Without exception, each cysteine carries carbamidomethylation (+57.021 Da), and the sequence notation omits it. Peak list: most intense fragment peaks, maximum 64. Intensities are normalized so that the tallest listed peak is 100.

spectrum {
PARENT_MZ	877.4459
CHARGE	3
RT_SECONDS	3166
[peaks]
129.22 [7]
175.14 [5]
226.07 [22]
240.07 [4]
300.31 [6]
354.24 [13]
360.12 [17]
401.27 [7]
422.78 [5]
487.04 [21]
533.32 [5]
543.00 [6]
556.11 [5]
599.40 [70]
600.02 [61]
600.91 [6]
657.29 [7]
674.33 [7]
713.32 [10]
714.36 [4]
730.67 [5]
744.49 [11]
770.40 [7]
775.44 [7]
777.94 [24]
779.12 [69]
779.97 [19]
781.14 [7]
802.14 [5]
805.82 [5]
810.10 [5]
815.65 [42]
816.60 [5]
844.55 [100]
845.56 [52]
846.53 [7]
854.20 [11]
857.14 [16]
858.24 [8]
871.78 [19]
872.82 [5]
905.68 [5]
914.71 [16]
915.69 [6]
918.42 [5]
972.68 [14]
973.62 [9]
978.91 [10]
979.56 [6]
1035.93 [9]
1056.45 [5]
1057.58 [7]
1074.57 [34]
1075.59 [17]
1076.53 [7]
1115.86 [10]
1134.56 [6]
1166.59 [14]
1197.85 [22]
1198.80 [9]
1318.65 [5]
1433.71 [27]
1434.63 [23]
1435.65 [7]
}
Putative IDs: {"ADITCNKN[Deamidated]GVPFDPQKPTITSGIR": "high"}
Mods: deamidation on N8
Calculated mass: 2629.3170 Da
Mass error: -0.4 ppm
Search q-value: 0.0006
Protein match: Serine hydroxymethyltransferase (glyA, A9VYW6)
Position in protein: 351-374
Taxon: Methylorubrum extorquens
Ion assignments:
175.14	y1
844.55	y8
422.78	y8^2
972.68	y9
487.04	y9^2
1197.85	y11
599.40	y11^2
730.67	y13^2
779.12	y14^2
857.14	y16^2
914.71	y17^2
978.91	y18^2
1035.93	y19^2
1115.86	y20^2
744.49	y20^3
1166.59	y21^2
777.94	y21^3
815.65	y22^3
854.20	y23^3
300.31	b3
401.27	b4
918.42	b8
1074.57	b10
1318.65	b12
1433.71	b13
905.68	y17-18^2
657.29	b6-18
1057.58	b10-17
775.44	a7
871.78	precursor-18^3
845.56	y8 iso1
973.62	y9 iso1
1075.59	b10 iso1
1198.80	y11 iso1
1434.63	b13 iso1

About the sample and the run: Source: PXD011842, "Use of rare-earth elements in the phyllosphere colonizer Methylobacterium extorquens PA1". This one is from Methylorubrum extorquens PA1. Cleavage enzyme: trypsin. MS instrument: Orbitrap Fusion | fragmentation: HCD. The fragment scans are low resolution (about ±0.5 m/z).